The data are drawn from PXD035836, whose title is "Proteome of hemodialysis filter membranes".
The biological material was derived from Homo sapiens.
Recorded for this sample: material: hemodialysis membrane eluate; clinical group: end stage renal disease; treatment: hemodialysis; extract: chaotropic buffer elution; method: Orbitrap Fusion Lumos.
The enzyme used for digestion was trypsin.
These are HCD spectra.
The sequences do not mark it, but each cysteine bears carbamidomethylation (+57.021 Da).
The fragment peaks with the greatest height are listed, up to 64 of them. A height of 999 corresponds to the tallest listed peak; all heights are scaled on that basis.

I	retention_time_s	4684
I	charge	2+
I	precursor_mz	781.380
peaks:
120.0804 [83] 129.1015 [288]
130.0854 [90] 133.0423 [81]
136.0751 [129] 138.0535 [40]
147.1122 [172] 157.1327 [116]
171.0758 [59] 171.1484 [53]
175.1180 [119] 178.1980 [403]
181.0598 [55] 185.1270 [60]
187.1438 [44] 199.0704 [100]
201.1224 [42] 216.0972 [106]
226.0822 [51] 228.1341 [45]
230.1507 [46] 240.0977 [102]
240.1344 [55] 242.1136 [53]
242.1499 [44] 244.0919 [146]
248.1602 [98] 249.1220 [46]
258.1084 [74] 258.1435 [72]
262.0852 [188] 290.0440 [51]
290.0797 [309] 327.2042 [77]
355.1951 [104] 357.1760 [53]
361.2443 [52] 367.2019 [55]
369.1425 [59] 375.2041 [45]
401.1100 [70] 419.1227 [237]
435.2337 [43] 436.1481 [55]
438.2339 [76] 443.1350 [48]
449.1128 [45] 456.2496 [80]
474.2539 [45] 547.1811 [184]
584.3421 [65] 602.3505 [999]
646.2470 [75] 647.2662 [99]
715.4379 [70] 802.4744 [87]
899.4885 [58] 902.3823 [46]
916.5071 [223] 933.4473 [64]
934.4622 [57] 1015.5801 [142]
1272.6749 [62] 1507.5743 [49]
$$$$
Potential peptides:
  CEEQVNSLPGSITK: near certain, 99%
Cleavages seen: 10 of 13
Protein match: Complement C3 (C3, P01024)
Organism: Homo sapiens
Measured neutral mass: 1560.745 Da
Peptide ends: one end was not made by the enzyme
Order taken from the database: C1-E2, P9-S11
Fragment matches: 147.1122 = y1, 248.1602 = y2, 361.2443 = y3, 602.3505 = y6, 715.4379 = y7, 802.4744 = y8, 916.5071 = y9, 1015.5801 = y10, 1272.6749 = y12, 290.0797 = b2, 419.1227 = b3, 547.1811 = b4, 646.2470 = b5, 129.1015 = y1-H2O, 130.0854 = y1-NH3, 230.1507 = y2-H2O, 584.3421 = y6-H2O, 899.4885 = y9-NH3, 401.1100 = b3-H2O, 133.0423 = a1, 262.0852 = a2, 201.1224 = int(SL), 228.1341 = int(QV), 240.0977 = int(EQ-H2O), 240.1344 = int(GSI-H2O), 242.1136 = int(PGS), 258.1084 = int(EQ), 258.1435 = int(GSI), 355.1951 = int(SLPG), 357.1760 = int(EQV)